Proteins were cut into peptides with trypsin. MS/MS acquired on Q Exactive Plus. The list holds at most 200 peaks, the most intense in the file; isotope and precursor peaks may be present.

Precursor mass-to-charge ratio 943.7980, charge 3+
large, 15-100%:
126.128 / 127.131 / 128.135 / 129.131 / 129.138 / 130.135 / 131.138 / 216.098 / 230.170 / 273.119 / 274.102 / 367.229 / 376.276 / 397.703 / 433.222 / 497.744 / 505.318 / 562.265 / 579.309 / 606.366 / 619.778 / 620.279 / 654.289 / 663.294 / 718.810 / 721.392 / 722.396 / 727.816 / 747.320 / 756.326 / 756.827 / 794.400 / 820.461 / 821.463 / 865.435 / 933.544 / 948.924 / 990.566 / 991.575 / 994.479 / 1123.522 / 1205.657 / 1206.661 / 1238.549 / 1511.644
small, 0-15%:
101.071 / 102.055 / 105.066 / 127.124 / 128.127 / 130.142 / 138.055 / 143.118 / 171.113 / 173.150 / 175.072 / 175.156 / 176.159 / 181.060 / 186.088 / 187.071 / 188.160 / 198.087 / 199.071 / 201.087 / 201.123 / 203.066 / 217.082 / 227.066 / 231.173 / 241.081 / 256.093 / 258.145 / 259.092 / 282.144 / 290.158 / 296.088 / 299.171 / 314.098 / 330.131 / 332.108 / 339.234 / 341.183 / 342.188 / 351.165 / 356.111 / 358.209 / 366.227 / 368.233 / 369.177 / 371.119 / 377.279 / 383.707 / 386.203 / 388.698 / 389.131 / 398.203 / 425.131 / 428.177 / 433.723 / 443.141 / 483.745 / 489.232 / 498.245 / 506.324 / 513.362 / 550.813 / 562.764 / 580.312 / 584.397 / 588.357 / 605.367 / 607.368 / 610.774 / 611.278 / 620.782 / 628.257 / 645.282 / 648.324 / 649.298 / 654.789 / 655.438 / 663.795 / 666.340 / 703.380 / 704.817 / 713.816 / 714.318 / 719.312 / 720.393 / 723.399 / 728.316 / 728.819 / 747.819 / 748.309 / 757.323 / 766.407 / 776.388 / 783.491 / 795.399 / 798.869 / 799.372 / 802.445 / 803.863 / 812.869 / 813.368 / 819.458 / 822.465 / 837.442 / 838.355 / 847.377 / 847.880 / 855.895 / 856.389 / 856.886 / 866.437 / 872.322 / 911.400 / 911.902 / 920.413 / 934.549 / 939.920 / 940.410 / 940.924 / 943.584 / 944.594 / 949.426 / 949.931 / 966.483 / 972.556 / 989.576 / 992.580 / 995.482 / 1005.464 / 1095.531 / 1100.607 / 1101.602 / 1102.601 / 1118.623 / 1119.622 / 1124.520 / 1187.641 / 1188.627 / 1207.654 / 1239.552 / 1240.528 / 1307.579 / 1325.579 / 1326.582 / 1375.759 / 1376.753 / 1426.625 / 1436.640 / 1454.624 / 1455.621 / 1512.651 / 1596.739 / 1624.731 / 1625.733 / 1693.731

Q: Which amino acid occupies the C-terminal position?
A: Lysine (K).

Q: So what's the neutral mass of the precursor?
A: In daltons, 2828.372, from (m/z − 1.00728) × 3.

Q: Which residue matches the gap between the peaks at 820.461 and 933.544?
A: The two peaks differ by 113.083; this matches leucine or isoleucine (L/I), residue mass 113.084.

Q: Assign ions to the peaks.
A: 376.276 y1, 505.318 y2, 606.366 y3, 721.392 y4, 820.461 y5, 933.544 y6, 990.566 y7, 1118.623 y8, 1205.657 y9, 1375.759 y11, 367.229 b1, 579.309 b3, 290.158 b3^2, 666.340 b4, 794.400 b5, 397.703 b5^2, 865.435 b6, 433.222 b6^2, 994.479 b7, 497.744 b7^2, 1123.522 b8, 562.265 b8^2, 1238.549 b9, 619.778 b9^2, 1325.579 b10, 663.294 b10^2, 1454.624 b11, 727.816 b11^2, 1511.644 b12, 756.326 b12^2, 1624.731 b13, 812.869 b13^2, 856.389 b14^2, 920.413 b15^2, 948.924 b16^2, 1005.464 b17^2, 588.357 y3-H2O, 703.380 y4-H2O, 802.445 y5-H2O, 972.556 y7-H2O, 1100.607 y8-H2O, 1101.602 y8-NH3, 550.813 y8-H2O^2, 1187.641 y9-H2O, 1188.627 y9-NH3, 648.324 b4-H2O, 776.388 b5-H2O, 388.698 b5-H2O^2, 489.232 b7-NH3^2, 610.774 b9-H2O^2, 1307.579 b10-H2O, 654.289 b10-H2O^2, 718.810 b11-H2O^2, 747.320 b12-H2O^2, 803.863 b13-H2O^2, 847.377 b14-H2O^2, 911.400 b15-H2O^2, 939.920 b16-H2O^2, 940.410 b16-NH3^2, 339.234 a1, 766.407 a5, 837.442 a6, 966.483 a7, 1095.531 a8, 1426.625 a11, 1596.739 a13, 143.118 int GL-CO, 171.113 int GL, 175.072 int DS-CO, 186.088 int QG, 187.071 int EG, 198.087 int SQ-H2O, 199.071 int SE-H2O, 201.087 int AE, 201.123 int LS, 203.066 int DS, 216.098 int SQ, 217.082 int SE, 241.081 int EE-H2O, 256.093 int SEG-H2O, 258.145 int GLS, 259.092 int EE, 273.119 int SQG, 274.102 int SEG, 299.171 int QGL, 314.098 int EDS-H2O, 330.131 int AEE, 332.108 int EDS, 386.203 int GLSQ, 389.131 int DSEG, 428.177 int PDSQ, 628.257 int PDSQAE, 101.071 imm Q, 102.055 imm E, 230.170 cleaved tag, 126.128 reporter, 127.124 reporter, 127.131 reporter, 128.127 reporter, 128.135 reporter, 129.131 reporter, 129.138 reporter, 130.135 reporter, 130.142 reporter, 131.138 reporter, 231.173 cleaved tag M+1, 368.233 b1 M+1, 377.279 y1 M+1, 398.203 b5^2 M+1, 433.723 b6^2 M+1, 498.245 b7^2 M+1, 506.324 y2 M+1, 562.764 b8^2 M+1, 580.312 b3 M+1, 607.368 y3 M+1, 611.278 b9-H2O^2 M+1, 620.279 b9^2 M+1, 620.782 b9^2 M+2, 654.789 b10-H2O^2 M+1, 663.795 b10^2 M+1, 719.312 b11-H2O^2 M+1, 722.396 y4 M+1, 723.399 y4 M+2, 728.316 b11^2 M+1, 728.819 b11^2 M+2, 747.819 b12-H2O^2 M+1, 756.827 b12^2 M+1, 757.323 b12^2 M+2, 795.399 b5 M+1, 813.368 b13^2 M+1, 821.463 y5 M+1, 822.465 y5 M+2, 847.880 b14-H2O^2 M+1, 856.886 b14^2 M+1, 866.437 b6 M+1, 911.902 b15-H2O^2 M+1, 934.549 y6 M+1, 949.426 b16^2 M+1, 949.931 b16^2 M+2, 991.575 y7 M+1, 992.580 y7 M+2, 995.482 b7 M+1, 1102.601 y8-NH3 M+1, 1119.622 y8 M+1, 1124.520 b8 M+1, 1206.661 y9 M+1, 1207.654 y9 M+2, 1239.552 b9 M+1, 1326.582 b10 M+1, 1376.753 y11 M+1, 1455.621 b11 M+1, 1512.651 b12 M+1, 1625.733 b13 M+1

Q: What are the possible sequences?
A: [+229.1629]-HPDSQAEEDSEGLSQGLVDTEK[+229.1629] (99%)

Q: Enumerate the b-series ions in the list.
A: b1, b3, b4, b5, b6, b7, b8, b9, b10, b11, b12, b13, b14, b15, b16 and b17.